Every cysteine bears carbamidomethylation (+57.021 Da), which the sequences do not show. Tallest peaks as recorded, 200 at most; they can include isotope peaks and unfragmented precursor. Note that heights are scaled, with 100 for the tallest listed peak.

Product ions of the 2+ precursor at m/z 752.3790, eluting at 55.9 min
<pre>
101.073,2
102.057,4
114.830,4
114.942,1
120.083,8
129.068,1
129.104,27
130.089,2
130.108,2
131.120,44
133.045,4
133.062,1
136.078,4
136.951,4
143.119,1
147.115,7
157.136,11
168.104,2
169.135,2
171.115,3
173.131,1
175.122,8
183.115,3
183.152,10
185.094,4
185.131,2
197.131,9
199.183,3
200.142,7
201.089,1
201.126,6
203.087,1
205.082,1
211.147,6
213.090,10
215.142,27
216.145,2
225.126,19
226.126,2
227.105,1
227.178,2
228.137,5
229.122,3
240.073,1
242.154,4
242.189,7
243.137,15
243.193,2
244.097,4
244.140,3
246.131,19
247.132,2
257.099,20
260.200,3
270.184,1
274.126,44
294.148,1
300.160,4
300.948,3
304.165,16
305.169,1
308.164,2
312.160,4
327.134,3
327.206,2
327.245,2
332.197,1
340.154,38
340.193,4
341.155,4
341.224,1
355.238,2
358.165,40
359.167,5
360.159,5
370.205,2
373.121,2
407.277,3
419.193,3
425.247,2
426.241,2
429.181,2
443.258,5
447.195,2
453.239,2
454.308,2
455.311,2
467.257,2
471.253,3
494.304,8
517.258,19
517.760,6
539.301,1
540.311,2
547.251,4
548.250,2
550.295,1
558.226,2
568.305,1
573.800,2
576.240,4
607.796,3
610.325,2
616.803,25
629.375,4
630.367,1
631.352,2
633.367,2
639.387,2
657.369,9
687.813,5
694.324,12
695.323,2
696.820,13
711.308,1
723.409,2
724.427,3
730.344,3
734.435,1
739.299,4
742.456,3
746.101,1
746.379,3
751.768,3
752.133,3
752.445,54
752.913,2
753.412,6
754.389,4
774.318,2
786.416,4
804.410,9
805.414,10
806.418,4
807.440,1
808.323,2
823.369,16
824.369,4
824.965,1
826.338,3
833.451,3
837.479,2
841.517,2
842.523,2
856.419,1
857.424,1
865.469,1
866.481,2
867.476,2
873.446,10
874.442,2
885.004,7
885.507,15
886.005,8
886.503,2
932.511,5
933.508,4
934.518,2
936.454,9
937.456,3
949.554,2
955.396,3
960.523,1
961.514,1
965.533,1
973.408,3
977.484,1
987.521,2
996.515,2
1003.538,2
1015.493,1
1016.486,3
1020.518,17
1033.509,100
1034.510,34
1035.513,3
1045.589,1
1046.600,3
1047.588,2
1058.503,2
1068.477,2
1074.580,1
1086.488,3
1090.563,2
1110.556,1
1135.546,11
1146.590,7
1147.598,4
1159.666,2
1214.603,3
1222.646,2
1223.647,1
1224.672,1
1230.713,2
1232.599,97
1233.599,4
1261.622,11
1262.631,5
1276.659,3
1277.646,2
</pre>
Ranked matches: {"ELDLPIEFQDER": 0.99}
Modifications: none
Error: +12.1 ppm
Share of listed intensity explained: 36%
Bonds covered: 10 of 11
Stretches of unproven order: E1-L2
Interpreted peaks:
* 175.12 = y1
* 304.17 = y2
* 419.19 = y3
* 547.25 = y4
* 694.32 = y5
* 823.37 = y6
* 936.45 = y7
* 1033.51 = y8
* 517.26 = y8^2
* 1146.59 = y9
* 573.80 = y9^2
* 1261.62 = y10
* 243.14 = b2
* 358.17 = b3
* 471.25 = b4
* 568.31 = b5
* 1015.49 = y8-H2O
* 1016.49 = y8-NH3
* 225.13 = b2-H2O
* 340.15 = b3-H2O
* 453.24 = b4-H2O
* 550.30 = b5-H2O
* 102.06 = a1
* 215.14 = a2
* 443.26 = a4
* 540.31 = a5
* 340.19 = PIE internal
* 730.34 = PIEFQD internal
* 101.07 = imm(Q)
* 120.08 = imm(F)
* 216.15 = a2 iso1
* 244.14 = b2 iso1
* 305.17 = y2 iso1
* 341.16 = b3-H2O iso1
* 359.17 = b3 iso1
* 517.76 = y8^2 iso1
* 548.25 = y4 iso1
* 695.32 = y5 iso1
* 824.37 = y6 iso1
* 937.46 = y7 iso1
* 1034.51 = y8 iso1
* 1035.51 = y8 iso2
* 1147.60 = y9 iso1
* 1262.63 = y10 iso1
Probably co-isolated: ICPDFSEYSFLK, charge 2, m/z 753.36; its peaks: y1 147.12, y2 260.20, b2 274.13, y4 494.30, y5 657.37, y6 786.42, y7 873.45, y8 1020.52, y9 1135.55, y10 1232.60

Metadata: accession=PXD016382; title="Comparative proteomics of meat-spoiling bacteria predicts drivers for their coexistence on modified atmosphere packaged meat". Sample details: material: bacterial cells; medium: meat simulation medium; time: exponential growth phase. Proteins were proteolysed with trypsin. Fragmentation by HCD; spectra measured on Q Exactive HF-X.